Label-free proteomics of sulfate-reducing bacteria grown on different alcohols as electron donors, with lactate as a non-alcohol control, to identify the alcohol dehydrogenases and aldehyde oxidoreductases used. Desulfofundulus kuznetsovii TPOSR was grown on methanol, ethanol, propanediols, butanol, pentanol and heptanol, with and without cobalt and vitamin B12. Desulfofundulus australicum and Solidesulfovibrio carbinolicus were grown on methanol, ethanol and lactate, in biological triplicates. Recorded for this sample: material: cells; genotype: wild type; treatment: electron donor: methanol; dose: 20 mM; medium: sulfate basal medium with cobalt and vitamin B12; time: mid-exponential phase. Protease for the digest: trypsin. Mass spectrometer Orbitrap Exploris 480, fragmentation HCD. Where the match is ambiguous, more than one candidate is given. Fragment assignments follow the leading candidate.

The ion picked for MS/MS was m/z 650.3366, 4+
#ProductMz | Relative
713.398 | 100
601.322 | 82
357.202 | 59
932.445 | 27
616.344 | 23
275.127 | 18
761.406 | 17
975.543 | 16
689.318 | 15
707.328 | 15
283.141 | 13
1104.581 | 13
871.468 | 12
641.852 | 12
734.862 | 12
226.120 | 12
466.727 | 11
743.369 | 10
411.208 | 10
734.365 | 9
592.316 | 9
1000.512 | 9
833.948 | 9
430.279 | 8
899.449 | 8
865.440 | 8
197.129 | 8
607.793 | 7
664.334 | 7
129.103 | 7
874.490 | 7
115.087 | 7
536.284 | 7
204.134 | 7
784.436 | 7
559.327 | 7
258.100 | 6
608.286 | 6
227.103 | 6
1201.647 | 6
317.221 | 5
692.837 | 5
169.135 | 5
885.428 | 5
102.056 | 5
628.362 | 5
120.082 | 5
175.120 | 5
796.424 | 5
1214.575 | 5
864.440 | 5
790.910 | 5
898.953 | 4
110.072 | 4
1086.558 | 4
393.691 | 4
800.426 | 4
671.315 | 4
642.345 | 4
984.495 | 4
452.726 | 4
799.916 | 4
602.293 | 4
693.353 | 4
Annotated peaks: y7 = 713.40 | y7(2+) = 357.20 | b8 = 932.45 | y6 = 616.34 | b2 = 275.13 | b6-H2O = 689.32 | b6 = 707.33 | QPG internal = 283.14 | y9 = 871.47 | b14-NH3(2+) = 734.86 | PQ internal = 226.12 | b8(2+) = 466.73 | b14(2+) = 743.37 | b14-H2O(2+) = 734.37 | y10 = 1000.51 | y17(2+) = 833.95 | y4 = 430.28 | b17-H2O(2+) isotope = 899.45 | b11(2+) = 607.79 | b12(2+) = 664.33 | y8 = 784.44 | y5 = 559.33 | immonium E = 102.06 | immonium F = 120.08 | y1 = 175.12 | b11 = 1214.58 | b16(2+) = 864.44 | b15-H2O(2+) = 790.91 | b17-H2O(2+) = 898.95 | immonium H = 110.07 | b7-H2O(2+) = 393.69 | b15(2+) = 799.92 | b5-H2O = 602.29
Proposed peptides:
1) HHPFTSPQPGQLGTLESAPGEALAR (99%)
Theoretical neutral mass: 2597.2986 Da
Bond coverage: 14 of 24
Precursor neutral mass: 2597.317 Da
Order not shown by the fragments: P3-S6, P7-Q8, P9-Q11, G13-T14, A22-A24
Probable co-eluting peptide: VPETLSEEVIGK (2+, m/z 650.86): b2 = 197.13 | y2 = 204.13 | y3 = 317.22 | y7 = 761.41 | y8 = 874.49 | b8 = 885.43 | y9 = 975.54 | b9 = 984.50 | y10 = 1104.58